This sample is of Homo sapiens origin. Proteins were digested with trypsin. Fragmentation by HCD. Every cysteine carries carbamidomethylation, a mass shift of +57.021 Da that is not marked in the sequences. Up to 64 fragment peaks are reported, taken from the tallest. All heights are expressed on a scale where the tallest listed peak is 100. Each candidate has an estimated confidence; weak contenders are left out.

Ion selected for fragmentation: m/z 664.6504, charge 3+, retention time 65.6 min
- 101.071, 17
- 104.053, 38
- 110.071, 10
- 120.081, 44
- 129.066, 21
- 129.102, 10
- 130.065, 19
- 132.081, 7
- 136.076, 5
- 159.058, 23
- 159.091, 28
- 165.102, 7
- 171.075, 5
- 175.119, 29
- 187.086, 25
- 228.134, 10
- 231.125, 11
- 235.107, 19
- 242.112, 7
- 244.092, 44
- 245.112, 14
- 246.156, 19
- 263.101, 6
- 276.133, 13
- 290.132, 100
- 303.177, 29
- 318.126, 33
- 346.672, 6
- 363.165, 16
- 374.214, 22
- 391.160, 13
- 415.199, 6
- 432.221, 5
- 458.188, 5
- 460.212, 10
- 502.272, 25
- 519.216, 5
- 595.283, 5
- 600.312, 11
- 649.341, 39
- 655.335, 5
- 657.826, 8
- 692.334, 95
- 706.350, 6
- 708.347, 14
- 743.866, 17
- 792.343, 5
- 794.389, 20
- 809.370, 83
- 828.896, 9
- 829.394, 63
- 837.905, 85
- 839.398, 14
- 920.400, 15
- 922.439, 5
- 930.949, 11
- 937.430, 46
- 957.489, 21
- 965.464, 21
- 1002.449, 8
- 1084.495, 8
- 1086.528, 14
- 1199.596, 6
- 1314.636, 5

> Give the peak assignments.
175.119: y1 +R
303.177: y2 +Q
432.221: y3 +E
595.283: y4 +Y
692.334: y5 +P
346.672: y5²⁺
829.394: y6 +H
415.199: y6²⁺
957.489: y7 +K
1086.528: y8 +E
600.312: y9²⁺ +L
1314.636: y10 +D
657.826: y10²⁺
708.347: y11²⁺ +T
743.866: y12²⁺ +A
794.389: y13²⁺ +T
837.905: y14²⁺ +S
930.949: y15²⁺ +W
318.126: b2 +MW
828.896: y14-H2O²⁺
922.439: y15-NH3²⁺
290.132: a2
101.071: imm Q
104.053: imm M
110.071: imm H
136.076: imm Y
159.091: imm W

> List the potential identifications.
MWSTATDLEKHPYEQR
Conf.: secure

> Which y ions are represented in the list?
y1, y2, y3, y4, y5, y6, y7, y8, y9, y10, y11, y12, y13, y14 and y15.